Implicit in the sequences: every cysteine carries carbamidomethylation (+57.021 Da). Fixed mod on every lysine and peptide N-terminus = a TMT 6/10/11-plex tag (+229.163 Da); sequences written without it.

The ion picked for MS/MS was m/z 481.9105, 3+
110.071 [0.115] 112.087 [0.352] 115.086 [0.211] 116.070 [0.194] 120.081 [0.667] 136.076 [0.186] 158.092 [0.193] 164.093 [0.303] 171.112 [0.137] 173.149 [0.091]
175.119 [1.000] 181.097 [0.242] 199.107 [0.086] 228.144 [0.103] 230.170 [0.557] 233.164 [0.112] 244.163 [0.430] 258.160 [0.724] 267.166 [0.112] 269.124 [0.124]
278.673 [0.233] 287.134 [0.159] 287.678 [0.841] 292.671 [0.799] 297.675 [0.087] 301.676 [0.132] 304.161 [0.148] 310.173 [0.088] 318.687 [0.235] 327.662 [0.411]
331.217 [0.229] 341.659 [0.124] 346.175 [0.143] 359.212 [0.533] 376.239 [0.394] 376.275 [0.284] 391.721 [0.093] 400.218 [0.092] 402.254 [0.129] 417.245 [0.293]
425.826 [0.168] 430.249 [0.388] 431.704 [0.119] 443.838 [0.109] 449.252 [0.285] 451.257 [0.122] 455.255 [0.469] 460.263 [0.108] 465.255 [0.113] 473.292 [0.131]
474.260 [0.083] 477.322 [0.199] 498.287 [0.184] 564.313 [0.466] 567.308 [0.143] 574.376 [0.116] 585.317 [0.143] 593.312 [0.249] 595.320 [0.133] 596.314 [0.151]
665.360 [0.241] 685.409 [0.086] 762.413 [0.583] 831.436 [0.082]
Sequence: ERS(+79.97)PTFLER
Chance of being right: 0.99
Not ruled out: none close
PTMs: phosphorylation on S3
Elemental formula: C57[13C]4H100N16[15N]O21P
Calculated mass: 1442.7122 Da
Error: -1.7 ppm
Cleavages seen: 8 of 8
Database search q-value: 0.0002
Measured neutral mass: 1442.710 Da
Peak identities:
112.087,immonium R-NH3
120.081,immonium F
158.092,y1-NH3
171.112,int. PT-CO
175.119,y1
181.097,int. PT-H2O
199.107,int. PT
230.170,intact tag
258.160,b2++
287.134,y2-NH3
292.671,b3-H3PO4++
304.161,y2
331.217,a1
341.659,b3++
346.175,int. PTF
359.212,b1
391.721,b5-H3PO4++
400.218,y3-NH3
417.245,y3
431.704,b5-H2O++
449.252,parent-H3PO4+++
465.255,b6-H3PO4++
498.287,b2-NH3
564.313,y4
665.360,y5
762.413,y6
831.436,y7-H3PO4

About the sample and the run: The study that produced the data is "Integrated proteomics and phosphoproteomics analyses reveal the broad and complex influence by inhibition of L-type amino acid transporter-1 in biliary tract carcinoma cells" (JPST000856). This one is from Homo sapiens. Digestion: trypsin. Instrument: Q Exactive.